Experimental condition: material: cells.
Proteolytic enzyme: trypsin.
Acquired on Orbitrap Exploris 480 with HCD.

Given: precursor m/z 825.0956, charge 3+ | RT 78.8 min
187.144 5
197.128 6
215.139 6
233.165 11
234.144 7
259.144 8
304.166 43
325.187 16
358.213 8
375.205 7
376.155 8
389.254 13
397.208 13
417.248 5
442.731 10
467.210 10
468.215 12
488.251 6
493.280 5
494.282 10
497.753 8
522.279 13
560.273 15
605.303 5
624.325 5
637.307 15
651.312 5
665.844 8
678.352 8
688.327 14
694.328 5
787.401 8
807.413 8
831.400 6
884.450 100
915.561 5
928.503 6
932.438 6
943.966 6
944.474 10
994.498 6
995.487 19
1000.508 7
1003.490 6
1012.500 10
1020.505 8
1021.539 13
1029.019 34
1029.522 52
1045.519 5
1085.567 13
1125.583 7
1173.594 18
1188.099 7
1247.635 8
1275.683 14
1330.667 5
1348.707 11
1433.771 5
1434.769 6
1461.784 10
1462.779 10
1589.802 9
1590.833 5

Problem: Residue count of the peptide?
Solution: 21 amino acid residues.

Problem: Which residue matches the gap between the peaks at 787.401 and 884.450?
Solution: Spacing 97.049 -> proline (P), residue mass 97.053.

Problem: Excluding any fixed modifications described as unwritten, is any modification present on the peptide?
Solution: No reportable modification.

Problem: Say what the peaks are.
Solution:
234.144  y2
397.208  y3
560.273  y4
688.327  y5
787.401  y6
884.450  y7
442.731  y7^2
1012.500  y8
1125.583  y9
678.352  y11^2
943.966  y15^2
1000.508  y16^2
1029.019  y17^2
1085.567  y18^2
304.166  b3
417.248  b4
1021.539  b9
1247.635  b11
624.325  b11^2
1348.707  b12
1461.784  b13
1589.802  b14
994.498  y8-18
995.487  y8-17
497.753  y8-18^2
605.303  y10-17^2
1020.505  y17-17^2
1330.667  b12-18
665.844  b12-18^2
389.254  a4
1433.771  a13
187.144  internal TL-28
197.128  internal PV
215.139  internal TL
325.187  internal QPV
375.205  internal GFIG
488.251  internal PVQY
651.312  internal PVQYY
944.474  y15^2 iso1
1029.522  y17^2 iso1
1434.769  a13 iso1
1462.779  b13 iso1

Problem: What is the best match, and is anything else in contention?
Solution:
* VGFIGLYRDPETLQPVQYYSK, 99%

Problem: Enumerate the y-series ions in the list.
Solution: y2, y3, y4, y5, y6, y7, y8, y9, y11, y15, y16, y17 and y18.

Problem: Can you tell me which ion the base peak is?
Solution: The peak at m/z 884.450 is y7: the last 7 residues (PVQYYSK), charge 1+.

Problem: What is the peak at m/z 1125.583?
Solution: That peak, m/z 1125.583, is y9: the last 9 residues (LQPVQYYSK), charge 1+.

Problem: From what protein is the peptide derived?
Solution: Uracil phosphoribosyltransferase (upp, A1B467), residues 99 to 119.